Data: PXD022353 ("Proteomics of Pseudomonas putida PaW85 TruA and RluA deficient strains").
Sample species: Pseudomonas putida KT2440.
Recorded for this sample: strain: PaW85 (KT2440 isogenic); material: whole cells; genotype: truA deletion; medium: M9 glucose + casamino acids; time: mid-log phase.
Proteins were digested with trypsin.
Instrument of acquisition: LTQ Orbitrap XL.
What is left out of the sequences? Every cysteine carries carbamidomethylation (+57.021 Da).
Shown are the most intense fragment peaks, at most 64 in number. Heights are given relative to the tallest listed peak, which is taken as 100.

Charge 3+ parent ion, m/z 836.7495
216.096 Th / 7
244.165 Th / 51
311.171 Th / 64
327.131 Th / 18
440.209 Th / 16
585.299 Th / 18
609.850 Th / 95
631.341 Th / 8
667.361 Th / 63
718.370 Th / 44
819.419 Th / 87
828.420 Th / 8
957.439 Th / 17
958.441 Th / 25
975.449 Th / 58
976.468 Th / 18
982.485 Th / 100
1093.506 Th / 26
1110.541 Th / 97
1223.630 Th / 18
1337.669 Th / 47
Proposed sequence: QQSLQFDQPVNIQYTSGTTGAPK - 0.90
Modifications: none
Formula: C109H170N30O38
Precursor error: -1.0 ppm
Share of listed intensity explained: 76%
Bond coverage: 10 of 22
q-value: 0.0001
Protein: Long-chain-fatty-acid-CoA ligase (PP_4063, Q88FM6)
Protein's organism: Pseudomonas putida
Precursor neutral mass: 2507.227 Da
Ion assignments: 216.096 (int. QS), 244.165 (y2), 311.171 (int. PVN), 327.131 (b3-NH3), 440.209 (b4-NH3), 585.299 (b5), 631.341 (y7), 718.370 (y8), 819.419 (y9), 957.439 (b8-H2O), 975.449 (b8), 982.485 (y10), 1093.506 (y11-NH3), 1110.541 (y11), 1223.630 (y12), 1337.669 (y13)